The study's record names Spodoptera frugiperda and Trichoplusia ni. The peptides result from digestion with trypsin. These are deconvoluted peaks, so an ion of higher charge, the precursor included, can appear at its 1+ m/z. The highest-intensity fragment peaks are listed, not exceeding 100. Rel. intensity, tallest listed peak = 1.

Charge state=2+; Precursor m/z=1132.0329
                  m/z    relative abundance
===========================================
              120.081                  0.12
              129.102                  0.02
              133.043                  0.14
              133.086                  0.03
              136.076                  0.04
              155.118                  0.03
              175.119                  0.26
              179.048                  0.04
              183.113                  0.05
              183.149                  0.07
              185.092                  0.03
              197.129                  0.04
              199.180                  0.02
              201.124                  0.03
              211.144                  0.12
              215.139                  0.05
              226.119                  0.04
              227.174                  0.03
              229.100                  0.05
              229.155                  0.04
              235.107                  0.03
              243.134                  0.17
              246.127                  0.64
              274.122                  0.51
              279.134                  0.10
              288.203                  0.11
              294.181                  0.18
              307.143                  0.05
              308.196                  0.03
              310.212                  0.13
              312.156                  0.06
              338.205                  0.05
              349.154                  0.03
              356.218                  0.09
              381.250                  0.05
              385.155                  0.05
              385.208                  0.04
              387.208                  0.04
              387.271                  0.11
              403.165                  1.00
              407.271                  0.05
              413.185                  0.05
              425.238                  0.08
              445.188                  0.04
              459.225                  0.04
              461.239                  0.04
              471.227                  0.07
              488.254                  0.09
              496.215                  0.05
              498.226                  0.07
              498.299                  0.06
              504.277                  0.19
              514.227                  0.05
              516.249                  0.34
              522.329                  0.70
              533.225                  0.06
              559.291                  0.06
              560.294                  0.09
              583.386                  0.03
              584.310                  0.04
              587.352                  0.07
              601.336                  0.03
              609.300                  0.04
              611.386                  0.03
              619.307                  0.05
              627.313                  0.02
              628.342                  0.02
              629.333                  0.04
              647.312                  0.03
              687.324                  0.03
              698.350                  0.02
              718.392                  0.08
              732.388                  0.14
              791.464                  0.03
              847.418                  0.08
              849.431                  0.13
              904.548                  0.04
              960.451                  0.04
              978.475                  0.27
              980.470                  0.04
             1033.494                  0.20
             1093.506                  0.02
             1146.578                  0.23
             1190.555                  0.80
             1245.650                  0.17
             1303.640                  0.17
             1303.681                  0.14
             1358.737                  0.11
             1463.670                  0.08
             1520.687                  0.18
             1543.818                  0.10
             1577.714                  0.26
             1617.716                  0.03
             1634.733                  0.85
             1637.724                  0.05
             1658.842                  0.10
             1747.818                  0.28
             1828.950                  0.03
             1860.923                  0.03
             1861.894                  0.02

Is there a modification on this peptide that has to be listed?
Yes (carbamidomethylation on C1 and carbamidomethylation on C9).

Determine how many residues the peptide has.
Residues: 20.

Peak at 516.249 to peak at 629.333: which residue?
A difference of 113.084 is observed; it matches leucine or isoleucine (L/I), residue mass 113.084.

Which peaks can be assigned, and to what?
* 403.165 = b3
* 1634.733 = y15
* 1190.555 = y10
* 246.127 = a2
* 274.122 = b2
* 516.249 = b4
* 1747.818 = y16
* 978.475 = y8
* 1577.714 = y14
* 175.119 = y1
* 1520.687 = y13
* 1303.640 = y11
* 243.134 = int(IE)
* 133.043 = a1
* 849.431 = y7
* 211.144 = int(LP)
* 387.271 = y3
* 288.203 = y2
* 488.254 = a4
* 356.218 = int(IEL)
* 718.392 = y6
* 1463.670 = y12
* 183.149 = int(LP-CO)
* 587.352 = y5
* 498.299 = y4-H2O
* 338.205 = int(IEL-H2O)
* 215.139 = int(IE-CO)
* 385.155 = b3-H2O
* 629.333 = b5
* 1617.716 = y15-NH3
* 601.336 = a5
* 227.174 = int(LL)
* 1093.506 = y9
* 199.180 = int(LL-CO)

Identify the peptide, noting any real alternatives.
* C[Carbamidomethyl]IELLGGGC[Carbamidomethyl]LPDEMMAEVLR (high)

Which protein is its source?
Importin-5 (LOC118262844, A0A2H1V8C6, Spodoptera frugiperda), residues 786 to 805.